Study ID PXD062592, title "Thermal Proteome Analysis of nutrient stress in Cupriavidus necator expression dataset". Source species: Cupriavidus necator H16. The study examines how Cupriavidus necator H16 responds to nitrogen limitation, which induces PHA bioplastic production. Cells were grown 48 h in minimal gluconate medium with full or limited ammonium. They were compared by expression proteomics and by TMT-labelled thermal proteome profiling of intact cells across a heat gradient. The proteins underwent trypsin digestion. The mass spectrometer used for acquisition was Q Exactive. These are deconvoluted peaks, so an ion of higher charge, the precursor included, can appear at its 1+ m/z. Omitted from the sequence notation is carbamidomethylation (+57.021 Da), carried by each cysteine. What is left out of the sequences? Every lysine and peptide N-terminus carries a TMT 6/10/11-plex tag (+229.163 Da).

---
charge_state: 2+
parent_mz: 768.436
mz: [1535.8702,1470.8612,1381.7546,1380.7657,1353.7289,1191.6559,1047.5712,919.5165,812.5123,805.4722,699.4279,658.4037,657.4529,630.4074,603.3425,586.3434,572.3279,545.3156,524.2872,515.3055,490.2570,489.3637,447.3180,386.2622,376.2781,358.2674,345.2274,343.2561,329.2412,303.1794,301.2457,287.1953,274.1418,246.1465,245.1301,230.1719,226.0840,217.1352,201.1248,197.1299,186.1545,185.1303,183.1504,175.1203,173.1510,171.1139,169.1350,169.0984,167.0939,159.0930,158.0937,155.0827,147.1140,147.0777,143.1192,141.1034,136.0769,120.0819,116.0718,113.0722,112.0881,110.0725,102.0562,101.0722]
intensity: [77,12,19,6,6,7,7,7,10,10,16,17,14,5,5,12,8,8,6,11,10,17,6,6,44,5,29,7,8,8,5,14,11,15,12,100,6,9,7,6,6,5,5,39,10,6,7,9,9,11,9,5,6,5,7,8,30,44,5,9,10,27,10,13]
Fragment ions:
175.1203  y1 +R
345.2274  y3 +IG
287.1953  b1 +G
386.2622  b2 +V
515.3055  b3 +E
586.3434  b4 +A
699.4279  b5 +I
812.5123  b6 +I
1191.6559  b9 +YTD
158.0937  y1-NH3
358.2674  a2
1535.8702  prec
102.0562  imm(E)
112.0881  imm(R-NH3)
136.0769  imm(Y)
230.1719  cleaved tag
Match: GVEAIIYTDIGR (0.99)
Modifications: only the fixed ones
Chemical formula: C66[13C]4H115N16[15N]O21
Bond coverage: 8 of 11
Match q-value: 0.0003
Taxon: Cupriavidus necator
Observed mass: 1534.857 Da
Termini: one end was not made by the enzyme